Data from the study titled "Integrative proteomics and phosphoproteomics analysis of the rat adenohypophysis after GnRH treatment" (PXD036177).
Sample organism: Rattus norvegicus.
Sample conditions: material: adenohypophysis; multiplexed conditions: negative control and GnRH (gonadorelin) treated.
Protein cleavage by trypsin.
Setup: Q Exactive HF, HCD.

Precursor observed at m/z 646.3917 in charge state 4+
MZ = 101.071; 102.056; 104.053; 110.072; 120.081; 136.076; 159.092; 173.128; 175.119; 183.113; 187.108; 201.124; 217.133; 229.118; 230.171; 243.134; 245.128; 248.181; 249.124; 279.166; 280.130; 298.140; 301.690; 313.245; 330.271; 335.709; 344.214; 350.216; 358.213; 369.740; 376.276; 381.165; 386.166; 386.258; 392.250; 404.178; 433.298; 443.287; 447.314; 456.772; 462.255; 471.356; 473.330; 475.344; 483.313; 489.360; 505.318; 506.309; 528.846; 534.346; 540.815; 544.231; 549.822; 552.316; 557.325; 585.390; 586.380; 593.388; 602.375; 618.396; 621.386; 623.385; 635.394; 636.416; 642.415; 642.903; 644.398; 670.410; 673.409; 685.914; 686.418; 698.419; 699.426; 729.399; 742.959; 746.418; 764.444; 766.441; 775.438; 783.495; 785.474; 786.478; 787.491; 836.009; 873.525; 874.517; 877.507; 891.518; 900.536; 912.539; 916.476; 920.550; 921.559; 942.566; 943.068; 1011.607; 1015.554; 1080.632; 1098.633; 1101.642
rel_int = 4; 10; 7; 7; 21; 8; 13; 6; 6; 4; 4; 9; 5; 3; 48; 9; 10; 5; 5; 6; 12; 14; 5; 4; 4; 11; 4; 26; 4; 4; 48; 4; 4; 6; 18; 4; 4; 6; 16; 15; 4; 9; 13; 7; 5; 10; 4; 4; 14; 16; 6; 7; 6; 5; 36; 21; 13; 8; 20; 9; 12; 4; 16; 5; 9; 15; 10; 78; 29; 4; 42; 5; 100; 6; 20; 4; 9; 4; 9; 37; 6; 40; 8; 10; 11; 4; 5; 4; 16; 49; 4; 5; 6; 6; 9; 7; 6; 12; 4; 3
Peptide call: [TMT6plex]-NVNLIEVSLSDLK[TMT6plex]PPEK[TMT6plex]
Probability: 99%
Modifications: a TMT 6/10/11-plex tag on the N-terminus, a TMT 6/10/11-plex tag on K13 and a TMT 6/10/11-plex tag on K17
Formula: C108[13C]12H203N24[15N]3O34
Mass error: +3.0 ppm
Observed mass: 2581.538 Da
Residues whose order the peaks leave open: none
Marked peaks:
m/z 102.056: immonium E
m/z 173.128: internal SL-CO
m/z 183.113: internal SL-H2O
m/z 187.108: internal VS
m/z 201.124: internal SL
m/z 229.118: internal EV
m/z 230.171: tag ion
m/z 243.134: internal IE
m/z 301.690: y3(2+)
m/z 344.214: b1
m/z 350.216: y4(2+)
m/z 376.276: y1
m/z 443.287: b2
m/z 505.318: y2
m/z 528.846: y5(2+)
m/z 557.325: b3
m/z 585.390: y6(2+)
m/z 586.380: internal DLK[TMT6plex]
m/z 602.375: y3
m/z 642.415: a4
m/z 642.903: y7(2+)
m/z 670.410: b4
m/z 673.409: internal SDLK[TMT6plex]
m/z 686.418: y8(2+)
m/z 699.426: y4
m/z 742.959: y9(2+)
m/z 783.495: b5
m/z 786.478: y10(2+)
m/z 836.009: y11(2+)
m/z 900.536: y12(2+)
m/z 912.539: b6
m/z 942.566: b13(2+)
m/z 943.068: b13(2+) iso1
m/z 1011.607: b7
m/z 1080.632: b8-H2O
m/z 1098.633: b8